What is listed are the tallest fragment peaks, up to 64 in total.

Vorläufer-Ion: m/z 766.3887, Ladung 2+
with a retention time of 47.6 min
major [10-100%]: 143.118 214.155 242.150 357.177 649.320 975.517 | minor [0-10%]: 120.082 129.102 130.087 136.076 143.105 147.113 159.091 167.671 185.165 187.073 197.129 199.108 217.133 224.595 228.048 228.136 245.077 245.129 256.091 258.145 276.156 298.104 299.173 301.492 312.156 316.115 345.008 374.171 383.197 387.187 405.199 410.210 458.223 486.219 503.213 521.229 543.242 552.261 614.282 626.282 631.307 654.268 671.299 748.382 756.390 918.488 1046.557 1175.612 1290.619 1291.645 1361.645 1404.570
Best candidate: [Carbamidomethyl]-LADEAGGLVPFEEK, probability 90%
PTMs: carbamidomethylation on the N-terminus
Chemical formula: C68H106N16O24
Error: +4.1 ppm
Precursor neutral mass: 1530.763 Da
Peak identities: immonium F at 120.08, y1-H2O+ at 129.10, y1-NH3+ at 130.09, a1+ at 143.12, y1+ at 147.11, internal AD at 187.07, internal VP at 197.13, a2+ at 214.16, internal PF-CO at 217.13, internal GGL at 228.14, b2+ at 242.15, internal DE at 245.08, internal PF at 245.13, y2-H2O+ at 258.15, y2+ at 276.16, internal ADE-H2O at 298.10, internal AGGL at 299.17, internal ADE at 316.12, b3+ at 357.18, internal PFE at 374.17, y3-H2O+ at 387.19, y3+ at 405.20, a4+ at 458.22, b4+ at 486.22, internal PFEE at 503.21, y4+ at 552.26, b6+ at 614.28, y5-H2O+ at 631.31, y5+ at 649.32, b7+ at 671.30, y6+ at 748.38, y8+ at 918.49, y9+ at 975.52, y10+ at 1046.56, y11+ at 1175.61, y12+ at 1290.62, y13+ at 1361.65

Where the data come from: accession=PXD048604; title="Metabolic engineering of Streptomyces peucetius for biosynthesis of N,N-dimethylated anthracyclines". Species of origin: Streptomyces peucetius subsp. caesius. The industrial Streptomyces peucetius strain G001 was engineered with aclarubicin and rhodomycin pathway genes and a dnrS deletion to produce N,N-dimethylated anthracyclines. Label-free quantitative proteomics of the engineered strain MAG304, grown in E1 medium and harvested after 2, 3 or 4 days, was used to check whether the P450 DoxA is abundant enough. The protease here was trypsin. The measurements used Q Exactive HF as the mass spectrometer and HCD for fragmentation.